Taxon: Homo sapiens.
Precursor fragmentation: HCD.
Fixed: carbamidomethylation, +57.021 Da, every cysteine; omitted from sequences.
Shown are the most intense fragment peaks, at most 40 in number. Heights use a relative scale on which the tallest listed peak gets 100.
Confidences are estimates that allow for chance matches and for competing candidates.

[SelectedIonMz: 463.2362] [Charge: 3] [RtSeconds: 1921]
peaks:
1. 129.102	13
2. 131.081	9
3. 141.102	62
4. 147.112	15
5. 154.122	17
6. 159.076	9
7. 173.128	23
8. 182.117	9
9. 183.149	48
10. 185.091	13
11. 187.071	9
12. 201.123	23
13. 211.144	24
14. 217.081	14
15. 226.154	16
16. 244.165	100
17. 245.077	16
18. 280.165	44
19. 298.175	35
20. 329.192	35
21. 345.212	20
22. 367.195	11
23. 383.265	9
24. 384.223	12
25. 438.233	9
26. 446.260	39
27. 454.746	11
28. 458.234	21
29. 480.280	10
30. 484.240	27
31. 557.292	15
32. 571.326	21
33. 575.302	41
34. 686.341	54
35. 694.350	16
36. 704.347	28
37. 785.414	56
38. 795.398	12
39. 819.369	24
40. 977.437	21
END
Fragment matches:
mz,ion
147.112,y1
244.165,y2
345.212,y3
446.260,y4
575.302,y5
704.347,y6
819.369,y7
977.437,y9
201.123,b2
298.175,b3
129.102,y1-H2O
226.154,y2-H2O
557.292,y5-H2O
280.165,b3-H2O
480.280,b5-H2O
173.128,a2
694.350,prec++
131.081,int(SA-CO)
159.076,int(SA)
183.149,int(PL-CO)
185.091,int(SP)
187.071,int(AD)
211.144,int(PL)
217.081,int(DE-CO)
245.077,int(DE)
484.240,int(PLSAD)
Putative peptide: ISPLSADEETTPK
Certainty: 99%
Molecular formula: C59H98N14O24
Error: -0.8 ppm
Bond coverage: 10 of 12
Observed mass: 1386.687 Da